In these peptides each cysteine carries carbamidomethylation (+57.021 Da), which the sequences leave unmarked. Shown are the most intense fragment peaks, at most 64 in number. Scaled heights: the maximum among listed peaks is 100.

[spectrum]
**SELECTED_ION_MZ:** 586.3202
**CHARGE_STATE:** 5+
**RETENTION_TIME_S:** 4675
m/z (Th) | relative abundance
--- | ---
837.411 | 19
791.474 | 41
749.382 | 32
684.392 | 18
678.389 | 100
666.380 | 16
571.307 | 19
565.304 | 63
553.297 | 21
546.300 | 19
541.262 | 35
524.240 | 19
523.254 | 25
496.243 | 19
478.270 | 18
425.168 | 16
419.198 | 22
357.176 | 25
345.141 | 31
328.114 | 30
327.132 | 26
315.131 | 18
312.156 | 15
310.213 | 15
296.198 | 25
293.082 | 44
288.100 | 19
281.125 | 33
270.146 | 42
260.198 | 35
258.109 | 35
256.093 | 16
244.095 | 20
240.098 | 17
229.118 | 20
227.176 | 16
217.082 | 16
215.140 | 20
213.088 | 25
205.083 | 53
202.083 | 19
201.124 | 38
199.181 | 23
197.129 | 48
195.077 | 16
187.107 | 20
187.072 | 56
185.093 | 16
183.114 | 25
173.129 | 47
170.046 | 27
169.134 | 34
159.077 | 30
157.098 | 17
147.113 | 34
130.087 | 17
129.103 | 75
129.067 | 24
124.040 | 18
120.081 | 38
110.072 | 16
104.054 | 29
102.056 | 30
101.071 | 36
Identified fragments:
* 147.113 = y1+ +K
* 749.382 = y6+
* 157.098 = b2+ +GV
* 130.087 = y1-NH3+
* 129.103 = a2+
* 101.071 = immonium Q
* 102.056 = immonium E
* 110.072 = immonium H
* 120.081 = immonium F
Peptide call: GVNAHLEHLTLGGVQTVELPLPDDFKK
Certainty: 60%
Not ruled out: none
Likely also present: QTDPVLSNLIISSMLK (3+), giving y2+ 260.198, b3+ 345.141, y4+ 478.270, b5+ 541.262, y5+ 565.304, y6+ 678.389, y7+ 791.474

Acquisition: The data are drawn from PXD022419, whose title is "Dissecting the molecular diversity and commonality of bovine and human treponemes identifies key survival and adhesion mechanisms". Sample details: material: cell pellet. Digested with trypsin. Data were collected on Q Exactive.